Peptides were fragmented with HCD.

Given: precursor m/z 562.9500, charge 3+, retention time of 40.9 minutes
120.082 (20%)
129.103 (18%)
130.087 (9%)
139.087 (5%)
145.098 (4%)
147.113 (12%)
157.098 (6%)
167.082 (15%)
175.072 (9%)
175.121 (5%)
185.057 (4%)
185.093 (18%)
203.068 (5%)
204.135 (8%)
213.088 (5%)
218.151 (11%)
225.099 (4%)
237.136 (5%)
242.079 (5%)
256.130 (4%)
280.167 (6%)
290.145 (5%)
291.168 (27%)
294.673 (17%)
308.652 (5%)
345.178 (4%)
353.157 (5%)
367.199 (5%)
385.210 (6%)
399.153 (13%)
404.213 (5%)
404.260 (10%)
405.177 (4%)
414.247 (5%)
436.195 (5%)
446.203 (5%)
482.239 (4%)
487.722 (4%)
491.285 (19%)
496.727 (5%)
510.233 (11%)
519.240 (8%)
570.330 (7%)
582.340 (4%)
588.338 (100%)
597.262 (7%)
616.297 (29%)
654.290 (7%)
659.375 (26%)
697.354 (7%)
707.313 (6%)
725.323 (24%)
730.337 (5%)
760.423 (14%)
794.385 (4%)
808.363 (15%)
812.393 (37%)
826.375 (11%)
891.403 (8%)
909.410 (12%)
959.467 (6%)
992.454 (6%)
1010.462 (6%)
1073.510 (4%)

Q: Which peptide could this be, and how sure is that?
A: DSGIHSGATTTAPSLSGK (secure)

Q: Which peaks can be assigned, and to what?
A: 147.113 y1, 204.135 y2, 291.168 y3, 491.285 y5, 588.338 y6, 294.673 y6++, 659.375 y7, 760.423 y8, 203.068 b2, 510.233 b5, 597.262 b6, 654.290 b7, 725.323 b8, 826.375 b9, 129.103 y1-H2O, 130.087 y1-NH3, 570.330 y6-H2O, 185.057 b2-H2O, 242.079 b3-H2O, 707.313 b8-H2O, 808.363 b9-H2O, 909.410 b10-H2O, 1010.462 b11-H2O, 175.072 a2, 482.239 a5, 157.098 PS-CO internal, 167.082 PS-H2O internal, 185.093 PS internal, 225.099 HS internal, 256.130 APS internal, 345.178 SLSG internal, 353.157 HSGA internal, 385.210 PSLS internal

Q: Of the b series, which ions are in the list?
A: b2, b5, b6, b7, b8 and b9.

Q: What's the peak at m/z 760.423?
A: The m/z 760.423 peak is y8, meaning the last 8 residues (TAPSLSGK), charge 1+.

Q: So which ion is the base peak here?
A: At m/z 588.338 the ion is y6, which denotes the last 6 residues (PSLSGK), charge 1+.